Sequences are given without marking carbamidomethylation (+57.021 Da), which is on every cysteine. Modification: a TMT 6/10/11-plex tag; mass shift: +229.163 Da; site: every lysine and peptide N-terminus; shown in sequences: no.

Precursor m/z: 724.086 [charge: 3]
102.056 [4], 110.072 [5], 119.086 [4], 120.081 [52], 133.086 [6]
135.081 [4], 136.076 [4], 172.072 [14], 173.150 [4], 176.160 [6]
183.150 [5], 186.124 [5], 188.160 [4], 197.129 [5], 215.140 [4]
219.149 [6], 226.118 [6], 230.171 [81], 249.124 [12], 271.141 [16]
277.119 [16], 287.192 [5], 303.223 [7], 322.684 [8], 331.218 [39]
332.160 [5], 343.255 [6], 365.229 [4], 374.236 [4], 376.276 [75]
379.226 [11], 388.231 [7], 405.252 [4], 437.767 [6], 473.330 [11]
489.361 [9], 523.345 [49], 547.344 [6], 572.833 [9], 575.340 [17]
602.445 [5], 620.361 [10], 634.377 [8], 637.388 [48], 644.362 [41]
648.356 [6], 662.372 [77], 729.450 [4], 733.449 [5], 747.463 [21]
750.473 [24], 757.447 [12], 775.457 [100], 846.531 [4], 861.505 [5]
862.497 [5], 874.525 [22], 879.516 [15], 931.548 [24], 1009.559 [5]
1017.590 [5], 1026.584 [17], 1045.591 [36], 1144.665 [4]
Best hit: TPFSLVGNVFELNFK (99%)
Mods: only the fixed ones; Chemical formula: C98[13C]8H162N20[15N]2O26; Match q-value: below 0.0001; From protein: Dolichyl-diphosphooligosaccharide--protein glycosyltransferase subunit 2 (Rpn2, Q9DBG6); Location: 323-337
Peak labels:
y1	376.276
y2	523.345
y3	637.388
y4	750.473
y5	879.516
y6	1026.584
b1	331.218
b3	575.340
b4	662.372
b5	775.457
b6	874.525
b7	931.548
b8	1045.591
b9	1144.665
y4-17	733.449
y5-18	861.505
y5-17	862.497
y6-17	1009.559
b4-18	644.362
b5-18	757.447
a1	303.223
a3	547.344
a4	634.377
a5	747.463
a6	846.531
a8	1017.590
internal GN	172.072
internal FE-28	249.124
internal VGN	271.141
internal FE	277.119
internal PFS	332.160
imm. E	102.056
imm. F	120.081
intact tag	230.171

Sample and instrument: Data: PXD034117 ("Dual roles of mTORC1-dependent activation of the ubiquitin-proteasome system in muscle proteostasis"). Organism: Mus musculus. Proteomics of mouse muscle with chronic mTORC1 stimulation through muscle-specific Tsc1 deletion, with or without PKB/Akt stimulation, compared with controls. The study tests how mTORC1 drives ubiquitin-proteasome system stimulation and muscle atrophy. Sample details: material: skeletal muscle. The protein sample was treated with trypsin for digestion. The spectra were recorded on Q Exactive HF.